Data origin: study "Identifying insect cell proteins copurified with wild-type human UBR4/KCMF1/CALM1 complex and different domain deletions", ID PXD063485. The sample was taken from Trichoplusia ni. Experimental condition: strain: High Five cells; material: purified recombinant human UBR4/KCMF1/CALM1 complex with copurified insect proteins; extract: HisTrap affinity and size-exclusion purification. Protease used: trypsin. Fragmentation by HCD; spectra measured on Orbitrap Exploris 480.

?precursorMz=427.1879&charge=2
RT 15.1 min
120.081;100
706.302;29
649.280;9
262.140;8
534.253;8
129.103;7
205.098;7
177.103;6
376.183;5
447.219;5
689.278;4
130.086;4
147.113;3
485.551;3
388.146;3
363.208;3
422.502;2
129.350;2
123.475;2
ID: FGDSANDK
Confidence: very strong, 99%
Other candidates: -
Modified residues: none
Formula: C35H52N10O15
Cleavages seen: 7 of 7
Taxon: Trichoplusia ni
Measured neutral mass: 852.361 Da
Order not fixed by the main ion series: none
Annotation: imm. F at 120.081 | y(1)-H2O+ at 129.103 | y(1)-NH3+ at 130.086 | y(1)+ at 147.113 | a(2)+ at 177.103 | b(2)+ at 205.098 | y(2)+ at 262.140 | y(3)+ at 376.183 | internal-DSAN at 388.146 | y(4)+ at 447.219 | y(5)+ at 534.253 | y(6)+ at 649.280 | y(7)-NH3+ at 689.278 | y(7)+ at 706.302